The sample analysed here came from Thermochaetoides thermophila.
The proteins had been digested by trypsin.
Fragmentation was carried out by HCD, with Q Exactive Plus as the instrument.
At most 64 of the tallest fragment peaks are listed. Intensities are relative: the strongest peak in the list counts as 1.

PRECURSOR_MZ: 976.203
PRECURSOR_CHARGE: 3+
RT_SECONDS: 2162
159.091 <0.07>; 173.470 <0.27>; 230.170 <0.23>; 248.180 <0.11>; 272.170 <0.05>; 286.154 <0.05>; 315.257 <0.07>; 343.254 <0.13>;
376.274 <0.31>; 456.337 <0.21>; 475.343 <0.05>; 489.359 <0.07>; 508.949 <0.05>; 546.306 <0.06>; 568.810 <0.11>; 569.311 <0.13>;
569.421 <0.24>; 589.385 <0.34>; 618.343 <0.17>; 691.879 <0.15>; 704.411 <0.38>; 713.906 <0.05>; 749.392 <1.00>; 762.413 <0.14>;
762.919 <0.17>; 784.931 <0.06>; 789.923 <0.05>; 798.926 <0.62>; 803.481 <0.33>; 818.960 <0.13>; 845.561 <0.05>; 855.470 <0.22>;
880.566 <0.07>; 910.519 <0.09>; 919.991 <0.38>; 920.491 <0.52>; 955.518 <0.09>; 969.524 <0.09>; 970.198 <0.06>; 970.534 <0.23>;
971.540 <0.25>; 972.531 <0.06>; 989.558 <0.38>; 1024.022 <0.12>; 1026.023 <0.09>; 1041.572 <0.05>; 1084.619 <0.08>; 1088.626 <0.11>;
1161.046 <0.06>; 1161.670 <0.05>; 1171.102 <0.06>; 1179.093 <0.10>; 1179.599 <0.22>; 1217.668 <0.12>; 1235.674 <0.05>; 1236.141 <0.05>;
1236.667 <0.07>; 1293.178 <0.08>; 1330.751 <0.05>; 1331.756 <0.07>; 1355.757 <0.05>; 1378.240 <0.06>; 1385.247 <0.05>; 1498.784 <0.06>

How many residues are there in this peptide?
19 amino acid residues.

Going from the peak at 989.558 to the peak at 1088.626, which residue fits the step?
The distance between the peaks is 99.068, which fits the residue mass of valine (V), 99.068.

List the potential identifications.
[TMT6plex]-K[TMT6plex]YC[Carbamidomethyl]PEVFDVIEVWVDGGVK[TMT6plex] (confidence 0.99)

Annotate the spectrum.
y1 = 376.274; y2 = 475.343; y4 = 589.385; y5 = 704.411; y6 = 803.481; y7 = 989.558; y8 = 1088.626; y9 = 1217.668; y10 = 1330.751; b3 = 910.519; b5++ = 568.810; b6 = 1235.674; b6++ = 618.343; b7++ = 691.879; b8++ = 749.392; b9++ = 798.926; b10++ = 855.470; b11++ = 919.991; b12++ = 969.524; y7-H2O = 971.540; y7-NH3 = 972.531; b9-H2O++ = 789.923; p-H2O+++ = 970.198; p-NH3+++ = 970.534; int VW = 286.154; W immonium = 159.091; intact tag = 230.170; b5++ iso1 = 569.311; b11++ iso1 = 920.491; b6 iso1 = 1236.667; y10 iso1 = 1331.756

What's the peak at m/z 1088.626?
The peak at m/z 1088.626 is the ion y8, which here means the last 8 residues (VWVDGGVK), charge 1+.

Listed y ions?
y1, y2, y4, y5, y6, y7, y8, y9 and y10.

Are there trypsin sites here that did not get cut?
No cut occurred after K1, so the count is 1.